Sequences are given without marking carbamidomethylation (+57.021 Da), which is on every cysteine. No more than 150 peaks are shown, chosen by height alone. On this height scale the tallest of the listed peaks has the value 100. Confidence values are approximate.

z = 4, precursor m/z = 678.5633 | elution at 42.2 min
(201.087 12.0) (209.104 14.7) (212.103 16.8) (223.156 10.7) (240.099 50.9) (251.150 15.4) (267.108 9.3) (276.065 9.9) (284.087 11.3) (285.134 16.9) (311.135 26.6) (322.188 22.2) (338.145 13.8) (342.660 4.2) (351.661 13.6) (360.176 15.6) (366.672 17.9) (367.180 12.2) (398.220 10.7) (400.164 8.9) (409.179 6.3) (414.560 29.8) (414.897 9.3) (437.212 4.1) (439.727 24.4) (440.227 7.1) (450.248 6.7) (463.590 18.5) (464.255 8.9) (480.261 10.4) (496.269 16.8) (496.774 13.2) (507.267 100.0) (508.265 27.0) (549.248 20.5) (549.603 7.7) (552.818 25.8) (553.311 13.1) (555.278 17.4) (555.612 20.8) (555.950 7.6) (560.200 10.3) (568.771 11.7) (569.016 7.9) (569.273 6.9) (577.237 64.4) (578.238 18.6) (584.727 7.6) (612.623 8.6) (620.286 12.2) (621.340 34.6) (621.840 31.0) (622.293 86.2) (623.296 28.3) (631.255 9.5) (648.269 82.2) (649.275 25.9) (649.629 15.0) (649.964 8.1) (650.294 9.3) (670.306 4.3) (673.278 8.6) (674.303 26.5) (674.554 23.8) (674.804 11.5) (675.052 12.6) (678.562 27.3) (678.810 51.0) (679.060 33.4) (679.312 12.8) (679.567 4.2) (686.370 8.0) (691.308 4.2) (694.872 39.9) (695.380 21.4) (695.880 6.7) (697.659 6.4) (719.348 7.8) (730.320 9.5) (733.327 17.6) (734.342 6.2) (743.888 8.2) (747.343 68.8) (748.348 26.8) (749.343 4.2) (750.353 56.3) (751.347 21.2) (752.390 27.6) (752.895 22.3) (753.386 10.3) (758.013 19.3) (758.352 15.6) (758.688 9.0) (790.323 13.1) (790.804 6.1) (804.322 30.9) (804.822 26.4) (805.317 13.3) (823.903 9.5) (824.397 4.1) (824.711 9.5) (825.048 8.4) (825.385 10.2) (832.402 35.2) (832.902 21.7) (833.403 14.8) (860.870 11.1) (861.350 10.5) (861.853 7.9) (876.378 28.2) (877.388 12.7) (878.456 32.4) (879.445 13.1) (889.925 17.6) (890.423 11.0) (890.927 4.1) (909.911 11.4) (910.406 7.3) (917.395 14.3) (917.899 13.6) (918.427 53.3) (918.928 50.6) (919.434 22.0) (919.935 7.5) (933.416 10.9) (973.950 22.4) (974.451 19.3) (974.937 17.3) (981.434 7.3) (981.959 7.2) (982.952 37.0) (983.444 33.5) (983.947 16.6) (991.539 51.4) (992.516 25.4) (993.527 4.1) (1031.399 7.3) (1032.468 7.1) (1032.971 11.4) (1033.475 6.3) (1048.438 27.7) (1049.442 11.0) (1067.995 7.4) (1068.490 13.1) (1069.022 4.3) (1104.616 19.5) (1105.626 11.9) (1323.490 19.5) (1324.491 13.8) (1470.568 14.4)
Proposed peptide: [Gln->pyro-Glu]-QQAEHAVEGDCDFHILKQDGQFR
P(correct): 99%
Mods: cyclisation to pyroglutamate on the N-terminus
Molecular formula: C116H171N35O39S
Explained intensity: 83%
Protein match: Alpha-2-HS-glycoprotein (Ahsg, P24090)
Species: Rattus norvegicus
Peak annotations: 201.087: AE internal, 209.104: HA internal, 212.103: a2, 223.156: HI-CO internal, 240.099: b2, 251.150: HI internal, 267.108: EH internal, 276.065: DC internal, 285.134: FH internal, 311.135: b3, 322.188: y2, 338.145: AEH internal, 366.672: y6-H2O^2, 398.220: FHI internal, 400.164: DFH internal, 414.560: y10^3, 414.897: y10^3 M+1, 437.212: EHAV internal, 439.727: y7^2, 440.227: y7^2 M+1, 450.248: y3, 463.590: y11^3, 496.269: y8^2, 496.774: y8^2 M+1, 507.267: y4, 552.818: y9^2, 555.278: y13^3, 555.612: y13^3 M+1, 555.950: y13^3 M+2, 560.200: b5-NH3, 577.237: b5, 578.238: b5 M+1, 612.623: y15^3, 621.340: y10^2, 621.840: y10^2 M+1, 622.293: y5, 623.296: y5 M+1, 631.255: b6-NH3, 648.269: b6, 649.275: b6 M+1, 674.303: precursor-NH3^4, 674.554: precursor-NH3^4 M+1, 674.804: precursor-NH3^4 M+2, 675.052: precursor-NH3^4 M+3, 678.562: precursor^4, 678.810: precursor^4 M+1, 679.060: precursor^4 M+2, 679.312: precursor^4 M+3, 686.370: y11-NH3^2, 694.872: y11^2, 695.380: y11^2 M+1, 695.880: y11^2 M+2, 719.348: a7, 730.320: b7-NH3, 733.327: y6-NH3, 743.888: y12-NH3^2, 747.343: b7, 748.348: b7 M+1, 750.353: y6, 752.390: y12^2, 752.895: y12^2 M+1, 758.013: y19^3, 758.352: y19^3 M+1, 758.688: y19^3 M+2, 804.322: b14^2, 804.822: b14^2 M+1, 805.317: b14^2 M+2, 823.903: y13-NH3^2, 824.711: y21^3, 825.048: y21^3 M+1, 825.385: y21^3 M+2, 832.402: y13^2, 832.902: y13^2 M+1, 833.403: y13^2 M+2, 860.870: b15^2, 876.378: b8, 877.388: b8 M+1, 878.456: y7, 889.925: y14^2, 890.423: y14^2 M+1, 890.927: y14^2 M+2, 909.911: y15-NH3^2, 910.406: y15-NH3^2 M+1, 917.395: b16^2, 917.899: b16^2 M+1, 918.427: y15^2, 918.928: y15^2 M+1, 919.434: y15^2 M+2, 919.935: y15^2 M+3, 933.416: b9, 973.950: y16-H2O^2, 974.451: y16-H2O^2 M+1, 981.434: b17^2, 982.952: y16^2, 991.539: y8, 1031.399: b10-NH3, 1032.468: y17^2, 1032.971: y17^2 M+1, 1033.475: y17^2 M+2, 1048.438: b10, 1049.442: b10 M+1, 1067.995: y18^2, 1068.490: y18^2 M+1, 1104.616: y9, 1105.626: y9 M+1, 1323.490: b12, 1324.491: b12 M+1, 1470.568: b13

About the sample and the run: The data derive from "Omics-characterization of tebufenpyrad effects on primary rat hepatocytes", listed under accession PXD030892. The origin of the sample is Rattus norvegicus. Conditions of this sample: treatment: vehicle (DMSO); dose: 0 µM (1% DMSO); time: 24 h. Peptides were generated by digestion with trypsin. The measurements were made on Q Exactive.